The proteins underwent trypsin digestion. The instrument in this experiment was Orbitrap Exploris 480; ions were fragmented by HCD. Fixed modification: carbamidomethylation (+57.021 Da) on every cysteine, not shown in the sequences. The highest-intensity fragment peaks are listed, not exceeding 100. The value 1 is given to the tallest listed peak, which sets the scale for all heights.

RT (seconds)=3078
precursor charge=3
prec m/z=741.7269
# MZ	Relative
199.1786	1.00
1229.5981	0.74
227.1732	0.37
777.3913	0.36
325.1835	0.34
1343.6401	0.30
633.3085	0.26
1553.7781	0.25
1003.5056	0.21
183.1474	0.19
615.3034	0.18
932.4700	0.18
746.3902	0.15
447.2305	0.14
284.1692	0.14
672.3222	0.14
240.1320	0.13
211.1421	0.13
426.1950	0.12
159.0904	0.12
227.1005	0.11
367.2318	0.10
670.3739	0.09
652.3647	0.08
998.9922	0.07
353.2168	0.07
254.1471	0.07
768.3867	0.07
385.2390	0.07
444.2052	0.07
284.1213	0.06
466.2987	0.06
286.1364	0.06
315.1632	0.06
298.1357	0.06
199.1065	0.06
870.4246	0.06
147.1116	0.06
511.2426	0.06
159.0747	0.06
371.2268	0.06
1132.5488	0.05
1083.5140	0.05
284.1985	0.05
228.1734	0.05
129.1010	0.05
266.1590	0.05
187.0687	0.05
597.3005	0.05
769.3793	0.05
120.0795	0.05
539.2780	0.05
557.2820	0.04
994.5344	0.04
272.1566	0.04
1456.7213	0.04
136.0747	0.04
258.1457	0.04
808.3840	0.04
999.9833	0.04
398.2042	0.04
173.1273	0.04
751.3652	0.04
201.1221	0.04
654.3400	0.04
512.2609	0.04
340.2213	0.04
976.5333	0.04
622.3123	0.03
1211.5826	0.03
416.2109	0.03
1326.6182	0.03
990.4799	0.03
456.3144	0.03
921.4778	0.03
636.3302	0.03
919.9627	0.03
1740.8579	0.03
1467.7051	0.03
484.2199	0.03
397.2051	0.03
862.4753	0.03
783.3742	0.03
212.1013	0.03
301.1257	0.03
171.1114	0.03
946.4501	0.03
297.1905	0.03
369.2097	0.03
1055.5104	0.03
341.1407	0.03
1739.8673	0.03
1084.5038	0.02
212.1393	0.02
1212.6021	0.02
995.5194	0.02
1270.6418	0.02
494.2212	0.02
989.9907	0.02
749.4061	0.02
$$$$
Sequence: no confident match
Precursor neutral mass: 2222.159 Da